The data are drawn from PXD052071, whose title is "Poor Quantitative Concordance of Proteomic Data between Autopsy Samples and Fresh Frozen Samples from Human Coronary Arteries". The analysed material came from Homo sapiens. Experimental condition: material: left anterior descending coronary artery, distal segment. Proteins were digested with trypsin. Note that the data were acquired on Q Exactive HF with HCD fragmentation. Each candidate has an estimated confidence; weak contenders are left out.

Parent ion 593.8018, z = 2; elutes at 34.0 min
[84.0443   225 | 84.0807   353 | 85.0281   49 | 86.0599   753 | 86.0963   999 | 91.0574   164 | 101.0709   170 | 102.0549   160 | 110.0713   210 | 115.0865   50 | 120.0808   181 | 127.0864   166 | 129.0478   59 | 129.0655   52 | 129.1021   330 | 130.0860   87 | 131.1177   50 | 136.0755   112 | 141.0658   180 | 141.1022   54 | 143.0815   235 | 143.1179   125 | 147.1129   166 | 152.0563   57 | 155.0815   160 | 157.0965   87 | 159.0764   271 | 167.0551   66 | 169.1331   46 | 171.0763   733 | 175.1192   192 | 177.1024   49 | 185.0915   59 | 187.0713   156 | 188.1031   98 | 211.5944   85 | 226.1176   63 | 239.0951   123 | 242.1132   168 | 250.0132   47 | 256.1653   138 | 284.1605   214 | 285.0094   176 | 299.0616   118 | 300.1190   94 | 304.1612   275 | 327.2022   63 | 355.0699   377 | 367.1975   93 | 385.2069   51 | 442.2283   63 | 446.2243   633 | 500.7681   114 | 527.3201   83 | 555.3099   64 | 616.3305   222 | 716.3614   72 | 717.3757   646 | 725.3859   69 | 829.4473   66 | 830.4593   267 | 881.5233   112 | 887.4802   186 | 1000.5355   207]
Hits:
1. GEP[Oxidation]GITGLP[Oxidation]GEK: 75%
Observed mass: 1185.589 Da
Peak identities:
147.11,y1
446.22,y4
616.33,y6
717.38,y7
830.46,y8
887.48,y9
1000.54,y10
500.77,y10 2+
187.07,b2
300.12,b3
129.10,y1-H2O
130.09,y1-NH3
159.08,a2
284.16,P[Oxidation]GI internal
385.21,P[Oxidation]GIT internal
442.23,P[Oxidation]GITG internal
555.31,P[Oxidation]GITGL internal
84.04,imm. E-H2O
84.08,imm. K-NH3
86.10,imm. L/I
102.05,imm. E